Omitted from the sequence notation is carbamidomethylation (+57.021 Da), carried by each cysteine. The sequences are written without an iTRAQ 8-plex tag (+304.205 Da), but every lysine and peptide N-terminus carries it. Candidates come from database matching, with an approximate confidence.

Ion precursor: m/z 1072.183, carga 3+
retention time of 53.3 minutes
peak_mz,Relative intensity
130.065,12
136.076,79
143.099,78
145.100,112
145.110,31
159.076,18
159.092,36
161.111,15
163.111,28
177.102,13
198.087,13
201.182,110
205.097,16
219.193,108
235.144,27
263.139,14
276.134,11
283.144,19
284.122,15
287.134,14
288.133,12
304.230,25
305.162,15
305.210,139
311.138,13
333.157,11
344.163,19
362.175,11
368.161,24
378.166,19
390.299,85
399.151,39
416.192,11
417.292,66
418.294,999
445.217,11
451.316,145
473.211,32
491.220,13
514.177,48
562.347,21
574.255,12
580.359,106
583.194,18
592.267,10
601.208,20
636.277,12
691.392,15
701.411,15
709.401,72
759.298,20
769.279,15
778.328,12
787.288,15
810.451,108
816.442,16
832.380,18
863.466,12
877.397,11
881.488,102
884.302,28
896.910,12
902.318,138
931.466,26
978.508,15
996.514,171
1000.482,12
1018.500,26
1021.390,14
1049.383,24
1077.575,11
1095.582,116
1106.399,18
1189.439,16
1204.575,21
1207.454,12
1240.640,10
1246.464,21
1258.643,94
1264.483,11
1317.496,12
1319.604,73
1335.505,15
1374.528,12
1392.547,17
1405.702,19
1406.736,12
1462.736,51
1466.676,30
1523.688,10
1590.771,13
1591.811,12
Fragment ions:
- y1, 451.316
- y2, 580.359
- y3, 709.401
- y4, 810.451
- y5, 881.488
- y6, 996.514
- y7, 1095.582
- y8, 1258.643
- y9, 1405.702
- y10, 1462.736
- b1, 418.294
- b4, 701.411
- b5, 816.442
- b6, 931.466
- b7, 1018.500
- b8, 1204.575
- b9, 1319.604
- b10, 1466.676
- b11, 1523.688
- y2-H2O, 562.347
- y3-H2O, 691.392
- y5-H2O, 863.466
- y6-H2O, 978.508
- y7-H2O, 1077.575
- y8-H2O, 1240.640
- b7-H2O, 1000.482
- a1, 390.299
- internal GT, 159.076
- internal FG-CO, 177.102
- internal FG, 205.097
- internal YV-CO, 235.144
- internal YV, 263.139
- internal AGF, 276.134
- internal FY-CO, 283.144
- internal PGE, 284.122
- internal GTGA, 287.134
- internal FY, 311.138
- internal GAGF, 333.157
- internal GFY, 368.161
- internal YVD, 378.166
- internal PGED, 399.151
- internal PGEDD, 514.177
- internal PGEDDS, 601.208
- imm Y, 136.076
- imm W, 159.092
- intact tag, 305.210
Ranking:
- IPGEDDSWDFGTGAGFYVDATEEK (secure)
Molecular formula: C130[13C]14H208N32[15N]2O49
Calculated monoisotopic mass: 3213.5240 Da
Bond coverage: 19 of 23
Protein match: S-formylglutathione hydrolase (C7M84_002158, A0A3R7QHJ7)
Location: 61-84
Species: Penaeus vannamei
Measured neutral mass: 3213.527 Da

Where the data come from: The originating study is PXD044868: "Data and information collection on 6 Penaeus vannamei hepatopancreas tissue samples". The origin of the sample is Penaeus vannamei. Recorded for this sample: material: hepatopancreas; treatment: white spot syndrome virus infection; time: 12 h post infection. The digest was prepared with trypsin. Instrument of acquisition: Q Exactive HF.